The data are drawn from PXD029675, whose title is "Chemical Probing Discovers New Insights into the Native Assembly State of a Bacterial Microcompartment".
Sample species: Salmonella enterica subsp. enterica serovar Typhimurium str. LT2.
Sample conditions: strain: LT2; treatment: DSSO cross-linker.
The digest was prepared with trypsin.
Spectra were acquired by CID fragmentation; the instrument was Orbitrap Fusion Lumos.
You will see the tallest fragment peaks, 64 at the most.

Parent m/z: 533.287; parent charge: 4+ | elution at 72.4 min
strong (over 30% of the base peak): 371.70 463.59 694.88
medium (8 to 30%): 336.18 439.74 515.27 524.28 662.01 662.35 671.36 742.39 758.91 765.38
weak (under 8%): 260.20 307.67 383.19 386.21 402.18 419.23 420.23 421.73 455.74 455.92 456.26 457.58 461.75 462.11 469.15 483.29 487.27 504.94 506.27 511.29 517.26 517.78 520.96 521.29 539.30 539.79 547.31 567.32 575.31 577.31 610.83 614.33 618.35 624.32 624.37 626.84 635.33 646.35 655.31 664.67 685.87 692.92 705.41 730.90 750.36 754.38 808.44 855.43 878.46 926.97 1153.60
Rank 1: AC[Carbamidomethyl]GIIVGAPASVGVLM[Oxidation]ADTALK
Estimated probability: 99%
PTMs: carbamidomethylation on C2 and oxidation on M16 | Elemental formula: C92H160N24O29S2 | Bonds covered: 15 of 21 | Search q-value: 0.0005 | Neutral mass: 2129.119 Da | Order not fixed by the main ion series: A1-I4, D18-A20, L21-K22
Ions assigned: y14^2+ at 694.88, b7 at 671.36, b8 at 742.39, y16^2+ at 758.91, b5 at 515.27, y7 at 765.38, y8^2+ at 439.74, b6 at 614.33, y6 at 618.35, y13^2+ at 646.35, y5 at 547.31, y7^2+ at 383.19, y12^2+ at 610.83, y10^2+ at 517.78, internal PASVGV at 511.29, y14-H2O^2+ at 685.87, y17^2+ at 808.44, y11^2+ at 567.32, b4 at 402.18, y8 at 878.46, a5 at 487.27, y2 at 260.20, b13 at 1153.60